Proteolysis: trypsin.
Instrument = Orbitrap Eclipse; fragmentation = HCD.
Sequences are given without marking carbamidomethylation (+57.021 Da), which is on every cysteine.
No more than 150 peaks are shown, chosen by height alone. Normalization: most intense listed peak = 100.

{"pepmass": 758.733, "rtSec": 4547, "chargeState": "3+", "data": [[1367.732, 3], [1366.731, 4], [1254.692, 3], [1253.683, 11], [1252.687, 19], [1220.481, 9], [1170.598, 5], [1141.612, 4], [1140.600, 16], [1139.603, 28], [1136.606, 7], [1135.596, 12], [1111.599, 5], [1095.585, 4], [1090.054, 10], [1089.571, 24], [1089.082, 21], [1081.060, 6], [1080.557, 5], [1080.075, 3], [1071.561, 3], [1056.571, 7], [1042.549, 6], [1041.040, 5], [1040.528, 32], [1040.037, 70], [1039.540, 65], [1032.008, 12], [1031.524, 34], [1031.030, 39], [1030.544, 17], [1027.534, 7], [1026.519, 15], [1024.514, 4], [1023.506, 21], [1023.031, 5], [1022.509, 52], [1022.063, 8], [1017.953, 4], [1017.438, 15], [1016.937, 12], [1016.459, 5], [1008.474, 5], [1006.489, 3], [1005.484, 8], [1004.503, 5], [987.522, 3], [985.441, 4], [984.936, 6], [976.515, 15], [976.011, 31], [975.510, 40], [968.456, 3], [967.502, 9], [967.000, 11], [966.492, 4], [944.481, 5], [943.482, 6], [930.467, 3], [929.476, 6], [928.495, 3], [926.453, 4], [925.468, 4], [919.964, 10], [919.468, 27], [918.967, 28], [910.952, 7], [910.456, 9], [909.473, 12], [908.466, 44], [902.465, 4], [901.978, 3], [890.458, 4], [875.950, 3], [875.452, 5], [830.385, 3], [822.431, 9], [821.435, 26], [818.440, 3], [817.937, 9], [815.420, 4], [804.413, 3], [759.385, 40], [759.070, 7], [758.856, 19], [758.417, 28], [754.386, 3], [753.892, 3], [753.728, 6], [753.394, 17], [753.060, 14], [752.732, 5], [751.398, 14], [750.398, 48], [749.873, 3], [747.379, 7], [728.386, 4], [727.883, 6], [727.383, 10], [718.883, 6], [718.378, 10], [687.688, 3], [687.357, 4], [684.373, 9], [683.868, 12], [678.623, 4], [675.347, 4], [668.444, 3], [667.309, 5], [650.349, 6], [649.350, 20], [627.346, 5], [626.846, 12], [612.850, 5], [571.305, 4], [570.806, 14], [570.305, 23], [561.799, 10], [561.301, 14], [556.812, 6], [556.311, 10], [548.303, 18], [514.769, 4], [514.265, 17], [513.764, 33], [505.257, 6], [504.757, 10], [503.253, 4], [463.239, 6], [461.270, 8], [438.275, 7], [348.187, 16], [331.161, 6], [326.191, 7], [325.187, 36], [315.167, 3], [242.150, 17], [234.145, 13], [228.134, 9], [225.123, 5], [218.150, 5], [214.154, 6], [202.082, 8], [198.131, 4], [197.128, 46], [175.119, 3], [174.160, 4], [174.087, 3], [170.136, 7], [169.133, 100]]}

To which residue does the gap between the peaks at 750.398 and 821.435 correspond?
The distance between the peaks is 71.037, which fits the residue mass of alanine (A), 71.037.

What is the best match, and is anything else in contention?
PVQLSDRETLLNSATTSLNSK
ID confidence: confident, 99%

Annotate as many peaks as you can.
234.145 y2
348.187 y3
461.270 y4
548.303 y5
649.350 y6
750.398 y7
821.435 y8
908.466 y9
1022.509 y10
1135.596 y11
817.937 y15(2+)
875.452 y16(2+)
918.967 y17(2+)
975.510 y18(2+)
1039.540 y19(2+)
1089.082 y20(2+)
197.128 b2
325.187 b3
438.275 b4
925.468 b8
463.239 b8(2+)
1026.519 b9
513.764 b9(2+)
1139.603 b10
570.305 b10(2+)
1252.687 b11
626.846 b11(2+)
1366.731 b12
683.868 b12(2+)
727.383 b13(2+)
331.161 y3-NH3
804.413 y8-NH3
890.458 y9-H2O
1004.503 y10-H2O
1005.484 y10-NH3
910.456 y17-NH3(2+)
967.000 y18-NH3(2+)
1031.030 y19-NH3(2+)
1080.075 y20-H2O(2+)
1080.557 y20-NH3(2+)
504.757 b9-H2O(2+)
561.301 b10-H2O(2+)
718.378 b13-H2O(2+)
754.386 b14-NH3(2+)
169.133 a2
752.732 parent-H2O(3+)
753.060 parent-NH3(3+)
174.087 NS-CO internal
202.082 NS internal
214.154 QL-CO internal
228.134 VQ internal
242.150 QL internal
315.167 LNS internal
170.136 a2 iso1
198.131 b2 iso1
326.191 b3 iso1
505.257 b9-H2O(2+) iso1
514.265 b9(2+) iso1
514.769 b9(2+) iso2
561.799 b10-H2O(2+) iso1
570.806 b10(2+) iso1
571.305 b10(2+) iso2
627.346 b11(2+) iso1
650.349 y6 iso1
684.373 b12(2+) iso1
718.883 b13-H2O(2+) iso1
727.883 b13(2+) iso1
728.386 b13(2+) iso2
751.398 y7 iso1
753.394 parent-NH3(3+) iso1
753.728 parent-NH3(3+) iso2
818.440 y15(2+) iso1
822.431 y8 iso1
875.950 y16(2+) iso1
909.473 y9 iso1
910.952 y17-NH3(2+) iso1
919.468 y17(2+) iso1
919.964 y17(2+) iso2
967.502 y18-NH3(2+) iso1
976.011 y18(2+) iso1
976.515 y18(2+) iso2
1006.489 y10-NH3 iso1
1023.506 y10 iso1
1024.514 y10 iso2
1031.524 y19-NH3(2+) iso1
1040.037 y19(2+) iso1
1081.060 y20-NH3(2+) iso1
1136.606 y11 iso1
1140.600 b10 iso1
1141.612 b10 iso2
1253.683 b11 iso1
1254.692 b11 iso2
1367.732 b12 iso1

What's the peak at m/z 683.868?
The peak at m/z 683.868 is assigned to b12(2+), which represents the first 12 residues (PVQLSDRETLLN), charge 2+.

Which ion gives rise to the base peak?
You are looking at a2 at m/z 169.133, which corresponds to the first 2 residues (PV), charge 1+, minus CO.

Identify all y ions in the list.
y2, y3, y4, y5, y6, y7, y8, y9, y10, y11, y15, y16, y17, y18, y19 and y20.